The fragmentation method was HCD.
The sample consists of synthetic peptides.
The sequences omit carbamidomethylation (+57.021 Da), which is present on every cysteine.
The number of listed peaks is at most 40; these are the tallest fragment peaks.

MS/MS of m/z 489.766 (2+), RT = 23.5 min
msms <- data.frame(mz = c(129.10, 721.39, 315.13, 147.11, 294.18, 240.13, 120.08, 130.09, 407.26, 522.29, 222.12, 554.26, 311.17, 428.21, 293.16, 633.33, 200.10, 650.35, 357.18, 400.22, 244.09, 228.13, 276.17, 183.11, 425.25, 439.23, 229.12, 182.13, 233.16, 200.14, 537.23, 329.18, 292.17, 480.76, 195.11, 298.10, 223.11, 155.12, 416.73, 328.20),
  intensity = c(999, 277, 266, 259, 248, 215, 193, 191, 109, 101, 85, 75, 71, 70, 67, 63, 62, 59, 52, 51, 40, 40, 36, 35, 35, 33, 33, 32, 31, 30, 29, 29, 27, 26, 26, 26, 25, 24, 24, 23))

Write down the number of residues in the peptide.
It has 8 residues.

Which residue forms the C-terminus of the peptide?
K = lysine.

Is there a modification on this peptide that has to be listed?
No.

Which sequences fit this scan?
EKAQDLFK (0.99)

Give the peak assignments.
y1 147.11
y2 294.18
y3 407.26
y4 522.29
y5 650.35
y6 721.39
y7²⁺ 425.25
b3 329.18
y1-H2O 129.10
y1-NH3 130.09
y2-H2O 276.17
y5-NH3 633.33
y7-NH3²⁺ 416.73
b2-H2O 240.13
b3-H2O 311.17
b4-H2O 439.23
b5-H2O 554.26
precursor-H2O²⁺ 480.76
AQ internal 200.10
KA internal 200.14
DL internal 229.12
QD internal 244.09
AQD internal 315.13
KAQ internal 328.20
QDL internal 357.18
AQDL internal 428.21
imm(F) 120.08

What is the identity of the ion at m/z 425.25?
At m/z 425.25: y7²⁺, corresponding to the last 7 residues (KAQDLFK), charge 2+.